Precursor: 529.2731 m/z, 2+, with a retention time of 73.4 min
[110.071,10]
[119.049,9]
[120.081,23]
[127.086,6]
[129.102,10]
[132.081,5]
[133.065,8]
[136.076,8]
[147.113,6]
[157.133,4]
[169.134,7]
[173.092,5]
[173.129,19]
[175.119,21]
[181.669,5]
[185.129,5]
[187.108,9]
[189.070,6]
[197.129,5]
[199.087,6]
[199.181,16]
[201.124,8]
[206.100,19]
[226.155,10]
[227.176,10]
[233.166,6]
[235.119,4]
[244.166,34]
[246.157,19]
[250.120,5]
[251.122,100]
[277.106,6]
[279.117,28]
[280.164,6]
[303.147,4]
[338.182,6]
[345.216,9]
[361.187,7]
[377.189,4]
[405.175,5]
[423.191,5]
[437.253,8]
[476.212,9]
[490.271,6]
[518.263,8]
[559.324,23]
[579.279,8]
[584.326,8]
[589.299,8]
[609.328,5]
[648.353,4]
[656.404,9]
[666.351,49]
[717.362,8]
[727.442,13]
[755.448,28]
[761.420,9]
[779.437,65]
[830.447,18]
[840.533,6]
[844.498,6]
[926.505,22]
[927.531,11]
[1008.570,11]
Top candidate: MFLGTYTPK 0.99
Modifications: none
Molecular formula: C50H76N10O13S
Theoretical neutral mass: 1056.5314 Da
Mass error: +0.2 ppm
Explained intensity: 47%
Backbone bonds with an ion: 7 of 8
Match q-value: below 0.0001
From protein: Transcriptional regulator MraZ (mraZ, P9WJN9)
Position in protein: 1-9
Precursor neutral mass: 1056.532 Da
Order not shown by the fragments: T5-Y6
What each peak is:
147.113  y1
244.166  y2
345.216  y3
609.328  y5
666.351  y6
779.437  y7
926.505  y8
279.117  b2
129.102  y1-H2O
226.155  y2-H2O
490.271  y4-H2O
761.420  y7-H2O
251.122  a2
423.191  int GTYT
120.081  imm. F
136.076  imm. Y

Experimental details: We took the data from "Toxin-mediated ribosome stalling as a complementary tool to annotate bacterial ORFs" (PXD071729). The specimen is from Mycobacterium tuberculosis H37Rv. The proteins had been digested by trypsin. Data acquired on Orbitrap Eclipse.